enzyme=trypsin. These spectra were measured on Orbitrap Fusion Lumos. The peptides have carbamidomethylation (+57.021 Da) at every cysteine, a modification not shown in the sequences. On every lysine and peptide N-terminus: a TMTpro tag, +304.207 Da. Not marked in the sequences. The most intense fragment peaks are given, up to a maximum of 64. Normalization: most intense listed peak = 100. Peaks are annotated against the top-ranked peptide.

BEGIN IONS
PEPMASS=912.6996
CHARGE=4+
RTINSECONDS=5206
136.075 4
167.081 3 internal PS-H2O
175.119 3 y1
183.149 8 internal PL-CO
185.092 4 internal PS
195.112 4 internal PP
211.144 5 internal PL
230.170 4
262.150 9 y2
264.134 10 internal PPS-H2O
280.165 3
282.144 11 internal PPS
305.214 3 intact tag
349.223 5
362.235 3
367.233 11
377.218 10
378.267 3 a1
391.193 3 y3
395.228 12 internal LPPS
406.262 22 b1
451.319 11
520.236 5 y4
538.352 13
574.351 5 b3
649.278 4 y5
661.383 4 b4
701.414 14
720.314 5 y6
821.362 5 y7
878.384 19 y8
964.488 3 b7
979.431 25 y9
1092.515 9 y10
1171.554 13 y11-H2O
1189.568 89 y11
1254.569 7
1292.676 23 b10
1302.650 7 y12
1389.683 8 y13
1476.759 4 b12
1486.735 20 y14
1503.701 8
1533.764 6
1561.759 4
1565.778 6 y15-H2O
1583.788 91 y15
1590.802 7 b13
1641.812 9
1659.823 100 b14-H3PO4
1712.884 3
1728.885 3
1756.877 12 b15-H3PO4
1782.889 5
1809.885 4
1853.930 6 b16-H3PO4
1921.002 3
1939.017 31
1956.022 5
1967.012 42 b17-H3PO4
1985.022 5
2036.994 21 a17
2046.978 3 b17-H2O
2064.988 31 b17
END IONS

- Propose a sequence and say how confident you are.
  TPASSSETARPSNS(+79.97)PPLPPSLPLTGTAEEESR
Conf.: very high

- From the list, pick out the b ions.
  b1, b3, b4, b7, b10, b12, b13 and b17.